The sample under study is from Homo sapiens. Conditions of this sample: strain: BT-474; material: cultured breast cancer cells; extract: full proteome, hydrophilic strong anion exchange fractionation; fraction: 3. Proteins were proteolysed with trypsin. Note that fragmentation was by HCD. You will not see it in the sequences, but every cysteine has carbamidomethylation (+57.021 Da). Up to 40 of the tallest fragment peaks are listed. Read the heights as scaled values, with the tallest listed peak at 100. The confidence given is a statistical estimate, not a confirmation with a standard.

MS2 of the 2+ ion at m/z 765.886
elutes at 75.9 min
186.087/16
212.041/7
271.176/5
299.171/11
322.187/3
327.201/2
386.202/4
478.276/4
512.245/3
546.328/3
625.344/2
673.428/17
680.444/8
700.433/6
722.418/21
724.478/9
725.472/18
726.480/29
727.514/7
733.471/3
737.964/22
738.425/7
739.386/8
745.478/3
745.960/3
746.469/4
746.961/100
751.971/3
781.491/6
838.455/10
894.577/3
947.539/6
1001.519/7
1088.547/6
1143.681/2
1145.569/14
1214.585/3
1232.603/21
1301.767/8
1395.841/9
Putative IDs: {"[Carbamyl]-AALSGSYVNFGVFR": "near certain, 99%"}
Modified residues: carbamylation on the N-terminus
Formula: C70H103N19O20
Explained intensity: 27%
Bond coverage: 10 of 13
Protein: Exportin-7 (XPO7, Q9UIA9)
Observed mass: 1529.757 Da
Order not shown by the fragments: A1-A2, G11-V12, F13-R14
Ion assignments: y2 322.19, y4 478.28, y5 625.34, y6 739.39, y7 838.46, y8 1001.52, y9 1088.55, y10 1145.57, y11 1232.60, b2 186.09, b3 299.17, b4 386.20, y11-H2O 1214.59, b6-H2O 512.25, a3 271.18